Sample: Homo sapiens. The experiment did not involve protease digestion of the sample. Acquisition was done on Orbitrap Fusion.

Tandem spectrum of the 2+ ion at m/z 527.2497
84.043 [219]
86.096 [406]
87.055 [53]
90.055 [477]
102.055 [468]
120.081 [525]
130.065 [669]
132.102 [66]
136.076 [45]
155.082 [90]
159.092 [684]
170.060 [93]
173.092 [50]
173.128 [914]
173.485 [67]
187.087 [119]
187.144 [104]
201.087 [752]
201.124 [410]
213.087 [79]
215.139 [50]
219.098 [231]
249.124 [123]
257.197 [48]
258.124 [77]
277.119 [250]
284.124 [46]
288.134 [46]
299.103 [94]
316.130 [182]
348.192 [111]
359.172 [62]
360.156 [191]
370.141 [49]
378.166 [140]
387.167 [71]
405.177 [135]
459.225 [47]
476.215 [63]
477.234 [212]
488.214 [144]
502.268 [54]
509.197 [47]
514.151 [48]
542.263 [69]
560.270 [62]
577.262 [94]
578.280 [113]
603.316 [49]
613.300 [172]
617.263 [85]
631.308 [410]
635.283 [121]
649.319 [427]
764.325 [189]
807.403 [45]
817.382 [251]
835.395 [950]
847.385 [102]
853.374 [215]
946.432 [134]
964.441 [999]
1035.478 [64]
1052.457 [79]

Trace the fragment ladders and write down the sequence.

The precursor is at m/z 527.2497, its charge is 2+, and its neutral mass is 1052.485 Da.

y ladder (C-terminus first), start = water + proton (19.018):
y1 90.055: +71.037 = A
y2 219.098: +129.043 = E
y3 405.177: +186.079 = W
y4 476.215: +71.038 = A
y5 577.262: +101.047 = T
y7 853.374: +276.112 = perhaps E + F (order unknown)
The whole peptide (MH+) lies 200.12 above the last y ion, matching perhaps L/I + S, or T + V (order unknown)

Series: b; read from: N-terminus; start: a proton (1.007):
b2 201.124: +200.117 = perhaps L/I + S, or T + V (order unknown)
b3 348.192: +147.068 = F
b4 477.234: +129.042 = E
b5 578.280: +101.046 = T
b6 649.319: +71.039 = A
b7 835.395: +186.076 = W
b8 964.441: +129.046 = E
Spacing between the final b ion and MH+ minus water: 71.04 = A

These singly charged ions give only part of the sequence: [gap 200.117]FETAWEA.

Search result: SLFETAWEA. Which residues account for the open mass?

- SL: calculated 200.116, observed 200.117
Peptide mass: 1052.481 Da (calculated).

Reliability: 99%
Peaks accounted for: 90.055 (y1) | 219.098 (y2) | 405.177 (y3) | 476.215 (y4) | 577.262 (y5) | 853.374 (y7) | 201.124 (b2) | 348.192 (b3) | 477.234 (b4) | 578.280 (b5) | 649.319 (b6) | 835.395 (b7) | 964.441 (b8) | 201.087 (y2-H2O) | 387.167 (y3-H2O) | 459.225 (b4-H2O) | 560.270 (b5-H2O) | 631.308 (b6-H2O) | 817.382 (b7-H2O) | 946.432 (b8-H2O) | 173.128 (a2) | 807.403 (a7) | 155.082 (internal TA-H2O) | 173.092 (internal TA) | 249.124 (internal FE-CO) | 258.124 (internal AW) | 277.119 (internal FE) | 288.134 (internal WE-CO) | 316.130 (internal WE) | 359.172 (internal TAW) | 360.156 (internal FET-H2O) | 378.166 (internal FET) | 488.214 (internal ETAW) | 86.096 (imm(L/I)) | 102.055 (imm(E)) | 120.081 (imm(F)) | 159.092 (imm(W))